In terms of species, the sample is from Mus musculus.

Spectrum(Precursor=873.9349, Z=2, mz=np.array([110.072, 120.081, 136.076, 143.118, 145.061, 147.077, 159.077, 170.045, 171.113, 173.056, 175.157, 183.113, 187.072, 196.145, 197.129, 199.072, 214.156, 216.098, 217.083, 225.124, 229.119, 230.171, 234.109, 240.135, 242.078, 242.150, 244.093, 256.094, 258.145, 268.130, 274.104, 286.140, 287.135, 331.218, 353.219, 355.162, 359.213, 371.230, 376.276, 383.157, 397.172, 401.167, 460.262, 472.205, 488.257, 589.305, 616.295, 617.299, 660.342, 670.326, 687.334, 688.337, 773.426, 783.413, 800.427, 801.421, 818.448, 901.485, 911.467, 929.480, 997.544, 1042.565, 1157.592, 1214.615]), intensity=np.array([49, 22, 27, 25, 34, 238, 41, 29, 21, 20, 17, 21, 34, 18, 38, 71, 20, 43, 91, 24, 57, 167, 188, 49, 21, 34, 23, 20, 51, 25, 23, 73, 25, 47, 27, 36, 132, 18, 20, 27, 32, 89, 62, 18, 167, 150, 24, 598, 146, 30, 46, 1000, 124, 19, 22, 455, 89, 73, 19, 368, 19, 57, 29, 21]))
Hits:
* (tmt)-EQ(deam)ERREQEQER [80%]
* (tmt)-EQERREQEQ(deam)ER [10%]
* (tmt)-EQERREQ(deam)EQER [5%]
Source protein: Inner centromere protein (Incenp, Q9WU62)
Residues: 688-698
Organism: Mus musculus
Matched peaks, assuming the first:
b3	617.299
cleaved tag	230.171
b2	488.257
a3	589.305
b1	359.213
a2	460.262
a1	331.218
y2-NH3	287.135